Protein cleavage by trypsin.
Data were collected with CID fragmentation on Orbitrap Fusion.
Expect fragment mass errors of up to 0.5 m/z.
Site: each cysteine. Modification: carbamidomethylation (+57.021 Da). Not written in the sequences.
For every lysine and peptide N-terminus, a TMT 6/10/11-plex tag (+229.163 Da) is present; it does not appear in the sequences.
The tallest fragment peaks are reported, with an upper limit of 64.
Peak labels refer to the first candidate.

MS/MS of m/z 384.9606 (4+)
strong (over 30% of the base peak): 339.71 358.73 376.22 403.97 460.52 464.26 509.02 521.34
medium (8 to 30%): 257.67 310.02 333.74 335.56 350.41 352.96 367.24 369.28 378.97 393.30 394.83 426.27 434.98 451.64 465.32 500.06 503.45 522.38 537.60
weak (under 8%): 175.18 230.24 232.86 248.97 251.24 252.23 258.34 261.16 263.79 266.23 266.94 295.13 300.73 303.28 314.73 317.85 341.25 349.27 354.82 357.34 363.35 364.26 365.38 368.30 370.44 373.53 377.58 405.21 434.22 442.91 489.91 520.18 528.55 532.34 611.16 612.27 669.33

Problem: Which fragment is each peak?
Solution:
y1 +R 175.18
y2 +Q 303.28
y4 +QT 532.34
y5 +H 669.33
y5²⁺ 335.56
y6²⁺ +H 403.97
y7²⁺ +L 460.52
y8²⁺ +P 509.02
y8³⁺ 339.71
y9²⁺ +G 537.60
y9³⁺ 358.73
b1 +Y 393.30
b2 +A 464.26
b3 +G 521.34
b6²⁺ +PLH 434.98
b7²⁺ +H 503.45
y6-H2O²⁺ 394.83
b2 iso1 465.32
b3 iso1 522.38

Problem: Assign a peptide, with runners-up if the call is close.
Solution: YAGPLHHQTQR
Match confidence: almost certain
Close rivals: none in contention

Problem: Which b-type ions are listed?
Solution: b1, b2, b3, b6 and b7.